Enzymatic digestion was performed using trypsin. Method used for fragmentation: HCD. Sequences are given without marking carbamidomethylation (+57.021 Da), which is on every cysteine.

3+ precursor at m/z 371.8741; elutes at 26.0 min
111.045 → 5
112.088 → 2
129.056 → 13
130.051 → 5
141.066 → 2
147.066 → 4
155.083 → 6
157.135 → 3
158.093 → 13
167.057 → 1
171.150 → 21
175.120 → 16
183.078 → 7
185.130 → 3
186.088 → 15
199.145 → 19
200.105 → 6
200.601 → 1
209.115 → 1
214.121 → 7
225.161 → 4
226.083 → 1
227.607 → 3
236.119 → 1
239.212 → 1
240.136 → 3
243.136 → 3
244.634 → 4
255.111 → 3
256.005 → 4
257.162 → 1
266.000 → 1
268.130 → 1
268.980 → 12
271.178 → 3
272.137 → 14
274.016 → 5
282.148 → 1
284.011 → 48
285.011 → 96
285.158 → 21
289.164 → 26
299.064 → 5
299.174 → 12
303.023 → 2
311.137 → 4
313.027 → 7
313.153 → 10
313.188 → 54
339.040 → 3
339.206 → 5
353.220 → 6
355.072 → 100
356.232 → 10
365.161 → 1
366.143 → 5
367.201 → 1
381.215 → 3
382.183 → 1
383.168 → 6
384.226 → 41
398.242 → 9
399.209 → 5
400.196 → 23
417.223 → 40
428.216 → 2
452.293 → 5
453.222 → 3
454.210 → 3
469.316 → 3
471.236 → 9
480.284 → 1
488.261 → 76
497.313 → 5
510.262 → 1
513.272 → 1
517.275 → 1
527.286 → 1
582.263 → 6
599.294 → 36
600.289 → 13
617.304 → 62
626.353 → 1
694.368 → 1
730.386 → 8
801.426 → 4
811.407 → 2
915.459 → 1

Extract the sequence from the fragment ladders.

The precursor has m/z 371.8741 and charge 3+, which gives a neutral mass of 1112.600 Da.

y series from the C-terminal end, starting value H2O + H+ (19.018):
y1 175.120: +156.102 = R
y2 289.164: +114.044 = N
y3 417.223: +128.059 = Q
y4 488.261: +71.038 = A
y5 617.304: +129.043 = E
y6 730.386: +113.082 = L/I
y7 801.426: +71.040 = A
How far from the last y ion to MH+? 312.18 = an unassigned stretch

The b-ion series, read from the N-terminus, with a start of 1.007 (one proton):
b2 199.145: +198.138 = maybe V + V
b3 313.188: +114.043 = N
b4 384.226: +71.038 = A
b5 497.313: +113.087 = L/I
b6 626.353: +129.040 = E

These singly charged ions give only part of the sequence: [198.138 Da]NALEAQNR. L stands for leucine or isoleucine, which have the same mass.

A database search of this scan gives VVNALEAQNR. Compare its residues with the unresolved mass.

198.138: VV, 198.137 by calculation
Total: 1112.594 Da calculated, 1112.600 Da from the precursor.

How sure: very strong
Fragment matches:
imm R-NH3	112.09
int(AL-CO)	157.14
y1-NH3+	158.09
a2+	171.15
y1+	175.12
int(AL)	185.13
int(NA)	186.09
b2+	199.15
int(AQ)	200.11
y3-NH3++	200.60
y3++	209.12
int(VN)	214.12
y4-NH3++	236.12
int(LE)	243.14
y4++	244.63
y2-NH3+	272.14
int(VNA)	285.16
y2+	289.16
int(NAL)	299.17
b3+	313.19
a4+	356.23
b4-NH3+	367.20
b4+	384.23
int(VNAL)	398.24
y3-NH3+	400.20
y3+	417.22
int(NALE)	428.22
a5+	469.32
y4-NH3+	471.24
b5-NH3+	480.28
y4+	488.26
b5+	497.31
y5-H2O+	599.29
y5+	617.30
b6+	626.35
y6+	730.39
y7+	801.43